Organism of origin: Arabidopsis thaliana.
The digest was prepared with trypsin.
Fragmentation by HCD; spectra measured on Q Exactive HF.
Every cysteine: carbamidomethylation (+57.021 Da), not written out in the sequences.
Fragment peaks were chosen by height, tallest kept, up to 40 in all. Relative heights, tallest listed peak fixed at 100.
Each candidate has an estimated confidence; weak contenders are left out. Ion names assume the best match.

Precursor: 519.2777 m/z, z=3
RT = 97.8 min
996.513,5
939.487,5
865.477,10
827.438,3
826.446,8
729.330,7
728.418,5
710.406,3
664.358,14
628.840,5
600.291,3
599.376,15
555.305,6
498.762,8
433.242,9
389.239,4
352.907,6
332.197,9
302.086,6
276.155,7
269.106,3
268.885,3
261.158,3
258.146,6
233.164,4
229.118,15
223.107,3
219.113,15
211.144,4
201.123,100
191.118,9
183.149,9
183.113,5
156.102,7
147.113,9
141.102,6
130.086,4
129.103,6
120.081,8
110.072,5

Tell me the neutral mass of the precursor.
Using (m/z − 1.00728) × 3, the mass is 1554.811 Da.

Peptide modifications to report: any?
Negative.

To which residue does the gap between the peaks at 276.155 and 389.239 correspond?
The peaks are 113.084 apart, matching leucine or isoleucine (L/I) with residue mass 113.084.

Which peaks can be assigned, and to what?
147.113  y1 +K
276.155  y2 +E
389.239  y3 +L
599.376  y5 +PL
728.418  y6 +E
865.477  y7 +H
433.242  y7^2+
996.513  y8 +M
498.762  y8^2+
555.305  y9^2+ +L
628.840  y10^2+ +F
664.358  y11^2+ +A
229.118  b2 +DI
129.103  y1-18
130.086  y1-17
258.146  y2-18
710.406  y6-18
201.123  a2
183.149  internal PL-28
191.118  internal AF-28
211.144  internal PL
219.113  internal AF
233.164  internal FL-28
261.158  internal FL
269.106  internal MH
332.197  internal IAF
110.072  Imm-H
120.081  Imm-F

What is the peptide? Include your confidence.
  DIAFLMHEPLLEK: almost certain, 99%

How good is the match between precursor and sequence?
Theoretical m/z 519.2778; mass error -0.2 ppm.

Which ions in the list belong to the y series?
y1, y2, y3, y5, y6, y7, y8, y9, y10 and y11.